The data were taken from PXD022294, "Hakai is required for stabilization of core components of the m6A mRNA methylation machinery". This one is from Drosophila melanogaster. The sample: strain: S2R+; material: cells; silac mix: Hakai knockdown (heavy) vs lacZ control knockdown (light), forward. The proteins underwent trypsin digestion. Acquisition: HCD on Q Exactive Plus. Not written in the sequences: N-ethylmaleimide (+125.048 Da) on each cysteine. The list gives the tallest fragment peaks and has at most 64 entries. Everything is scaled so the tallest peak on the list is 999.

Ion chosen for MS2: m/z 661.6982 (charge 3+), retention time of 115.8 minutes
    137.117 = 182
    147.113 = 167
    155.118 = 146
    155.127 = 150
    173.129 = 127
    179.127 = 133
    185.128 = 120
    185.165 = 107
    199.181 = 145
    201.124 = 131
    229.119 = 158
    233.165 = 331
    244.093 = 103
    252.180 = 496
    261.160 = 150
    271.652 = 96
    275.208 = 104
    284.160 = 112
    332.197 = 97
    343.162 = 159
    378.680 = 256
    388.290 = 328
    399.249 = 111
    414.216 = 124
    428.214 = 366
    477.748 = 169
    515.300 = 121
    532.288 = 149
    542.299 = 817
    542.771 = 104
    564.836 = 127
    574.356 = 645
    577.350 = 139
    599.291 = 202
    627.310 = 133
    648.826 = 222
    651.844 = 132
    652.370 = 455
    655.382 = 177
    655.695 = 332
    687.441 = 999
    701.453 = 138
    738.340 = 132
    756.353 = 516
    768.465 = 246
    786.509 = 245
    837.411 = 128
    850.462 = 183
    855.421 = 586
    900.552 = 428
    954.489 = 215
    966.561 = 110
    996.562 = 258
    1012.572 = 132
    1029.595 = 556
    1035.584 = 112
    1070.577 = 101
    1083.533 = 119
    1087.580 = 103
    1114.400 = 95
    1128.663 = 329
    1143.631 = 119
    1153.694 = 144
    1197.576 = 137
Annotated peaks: y1 (147.113); y2 (275.208); y3 (388.290); y5 (574.356); y6 (687.441); y7 (786.509); y8 (900.552); y9 (1029.595); y9^2 (515.300); y10 (1128.663); y10^2 (564.836); y15^2 (850.462); b2 (284.160); b5 (627.310); b6 (756.353); b6^2 (378.680); b7 (855.421); b7^2 (428.214); b8 (954.489); b8^2 (477.748); b9 (1083.533); b10 (1197.576); b10^2 (599.291); b11^2 (648.826); y9-17 (1012.572); b6-18 (738.340); b7-18 (837.411); precursor-18^3 (655.695); int EV-28 (201.124); int EV (229.119); int EN (244.093); int VEN (343.162)
Proposed peptides:
1. [+26.0157]-EKNTQEVVENVIGELKK (weak, 60%)